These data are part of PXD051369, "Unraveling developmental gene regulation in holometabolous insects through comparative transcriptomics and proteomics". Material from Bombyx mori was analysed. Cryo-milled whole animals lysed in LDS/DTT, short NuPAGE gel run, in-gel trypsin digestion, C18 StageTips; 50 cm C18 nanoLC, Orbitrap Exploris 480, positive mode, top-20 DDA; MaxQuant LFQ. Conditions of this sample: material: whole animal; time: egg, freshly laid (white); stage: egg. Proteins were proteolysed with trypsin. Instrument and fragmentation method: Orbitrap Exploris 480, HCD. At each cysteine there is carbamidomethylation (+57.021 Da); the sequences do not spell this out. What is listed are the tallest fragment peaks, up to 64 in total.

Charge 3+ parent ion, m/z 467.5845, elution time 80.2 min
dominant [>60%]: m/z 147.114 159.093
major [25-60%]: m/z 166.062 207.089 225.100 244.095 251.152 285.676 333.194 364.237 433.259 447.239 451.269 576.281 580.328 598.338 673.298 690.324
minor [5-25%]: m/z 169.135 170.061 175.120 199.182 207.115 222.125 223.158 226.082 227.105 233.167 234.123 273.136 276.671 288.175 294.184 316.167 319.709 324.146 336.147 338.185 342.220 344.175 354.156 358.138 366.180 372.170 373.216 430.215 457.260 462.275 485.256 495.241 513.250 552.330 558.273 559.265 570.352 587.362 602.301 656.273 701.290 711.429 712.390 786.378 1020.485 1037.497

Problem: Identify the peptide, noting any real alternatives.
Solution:
* IIHSFLNENWK (prob. 0.90)
* IHISFLNENWK (prob. 0.10)

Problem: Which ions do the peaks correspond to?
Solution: 147.114 = y1, 333.194 = y2, 447.239 = y3, 576.281 = y4, 690.324 = y5, 364.237 = b3, 451.269 = b4, 598.338 = b5, 711.429 = b6, 316.167 = y2-NH3, 430.215 = y3-NH3, 558.273 = y4-H2O, 673.298 = y5-NH3, 786.378 = y6-NH3, 1020.485 = y8-NH3, 433.259 = b4-H2O, 580.328 = b5-H2O, 199.182 = a2, 207.089 = HS-H2O internal, 223.158 = IH-CO internal, 225.100 = HS internal, 226.082 = NE-H2O internal, 244.095 = NE internal, 251.152 = IH internal, 338.185 = IHS internal, 354.156 = HSF-H2O internal, 358.138 = NEN internal, 372.170 = HSF internal, 485.256 = IHSF internal, 159.093 = immonium W

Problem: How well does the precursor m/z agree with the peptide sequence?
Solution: The m/z calculates to 467.5822, so the error is +4.9 ppm.

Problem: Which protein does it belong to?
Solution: Juvenile hormone binding protein (A0A8R2HU30), residues 193 to 203 (other genes whose proteins hold it: 1).